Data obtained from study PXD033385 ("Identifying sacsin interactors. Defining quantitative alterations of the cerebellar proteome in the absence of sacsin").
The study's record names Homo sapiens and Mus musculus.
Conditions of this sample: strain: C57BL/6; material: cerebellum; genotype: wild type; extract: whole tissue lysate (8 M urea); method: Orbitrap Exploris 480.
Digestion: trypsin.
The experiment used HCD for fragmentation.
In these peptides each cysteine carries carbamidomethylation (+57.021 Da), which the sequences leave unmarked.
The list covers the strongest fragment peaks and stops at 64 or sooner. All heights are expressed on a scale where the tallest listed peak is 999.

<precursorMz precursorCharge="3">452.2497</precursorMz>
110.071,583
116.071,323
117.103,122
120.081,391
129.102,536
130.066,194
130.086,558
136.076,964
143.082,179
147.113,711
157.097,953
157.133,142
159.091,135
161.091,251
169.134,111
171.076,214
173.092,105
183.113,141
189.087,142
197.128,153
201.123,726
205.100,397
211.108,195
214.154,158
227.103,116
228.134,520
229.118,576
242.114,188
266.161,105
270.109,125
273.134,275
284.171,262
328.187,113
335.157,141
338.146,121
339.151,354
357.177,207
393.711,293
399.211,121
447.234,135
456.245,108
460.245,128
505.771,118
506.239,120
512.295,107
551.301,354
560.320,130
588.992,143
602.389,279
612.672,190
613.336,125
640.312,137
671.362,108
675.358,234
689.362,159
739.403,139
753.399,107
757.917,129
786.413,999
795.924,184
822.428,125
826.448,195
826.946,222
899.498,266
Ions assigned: 110.071 -> immonium H; 129.102 -> y1-18; 130.086 -> y1-17; 136.076 -> immonium Y; 147.113 -> y1; 201.123 -> a2; 211.108 -> b2-18; 227.103 -> internal PE; 228.134 -> internal VQ; 229.118 -> b2; 266.161 -> y2-18; 284.171 -> y2; 328.187 -> b3; 357.177 -> internal EVQ; 393.711 -> y6^2; 447.234 -> y3; 456.245 -> b4; 505.771 -> y8-17^2; 560.320 -> y4; 640.312 -> internal PELYH; 689.362 -> y5; 786.413 -> y6; 899.498 -> y7
Likeliest peptide: VEVQLPELYHK, probability 99%
Mods: none | Molecular formula: C63H99N15O18 | Monoisotopic mass: 1353.7293 Da | Precursor mass error: -1.5 ppm | Matched intensity: 51% | Backbone bonds with an ion: 9 of 10 | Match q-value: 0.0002 | Neutral mass: 1353.727 Da